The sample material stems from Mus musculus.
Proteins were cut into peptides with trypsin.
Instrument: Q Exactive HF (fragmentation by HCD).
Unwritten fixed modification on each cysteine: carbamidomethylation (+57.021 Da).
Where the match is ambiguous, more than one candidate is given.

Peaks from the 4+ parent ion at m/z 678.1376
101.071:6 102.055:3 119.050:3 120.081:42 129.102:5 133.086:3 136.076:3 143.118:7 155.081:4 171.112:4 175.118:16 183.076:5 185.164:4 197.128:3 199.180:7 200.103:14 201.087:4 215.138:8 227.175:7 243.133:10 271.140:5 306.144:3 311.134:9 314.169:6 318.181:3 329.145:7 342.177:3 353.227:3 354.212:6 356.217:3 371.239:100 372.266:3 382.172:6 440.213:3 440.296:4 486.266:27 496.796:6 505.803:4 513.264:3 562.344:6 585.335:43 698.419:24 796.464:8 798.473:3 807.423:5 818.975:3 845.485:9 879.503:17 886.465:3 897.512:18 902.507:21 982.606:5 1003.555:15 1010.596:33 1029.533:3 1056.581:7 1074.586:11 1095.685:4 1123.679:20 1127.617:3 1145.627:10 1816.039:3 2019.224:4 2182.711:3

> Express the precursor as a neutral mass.
2708.521 Da, the result of (m/z minus 1.00728) times 4.

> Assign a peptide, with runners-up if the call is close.
GLLRPSTATLLLEAQAATGFLVDPVR - 0.99

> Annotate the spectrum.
[(175.118, "y1"), (371.239, "y3"), (486.266, "y4"), (585.335, "y5"), (698.419, "y6"), (845.485, "y7"), (902.507, "y8"), (1003.555, "y9"), (1074.586, "y10"), (1145.627, "y11"), (171.112, "b2"), (440.296, "b4"), (796.464, "b8"), (897.512, "b9"), (1010.596, "b10"), (505.803, "b10++"), (1123.679, "b11"), (562.344, "b11++"), (353.227, "y3-H2O"), (354.212, "y3-NH3"), (1056.581, "y10-H2O"), (1127.617, "y11-H2O"), (879.503, "b9-H2O"), (496.796, "b10-H2O++"), (143.118, "a2"), (982.606, "a10"), (1095.685, "a11"), (183.076, "int. EA-H2O"), (197.128, "int. PV"), (199.180, "int. LL-CO"), (200.103, "int. AQ"), (201.087, "int. EA"), (215.138, "int. TL"), (227.175, "int. LL"), (243.133, "int. LE"), (271.140, "int. AQA"), (306.144, "int. TGF"), (311.134, "int. EAQ-H2O"), (314.169, "int. LEA"), (318.181, "int. GFL"), (329.145, "int. EAQ"), (342.177, "int. AQAA"), (356.217, "int. LLE"), (101.071, "Imm-Q"), (102.055, "Imm-E"), (120.081, "Imm-F")]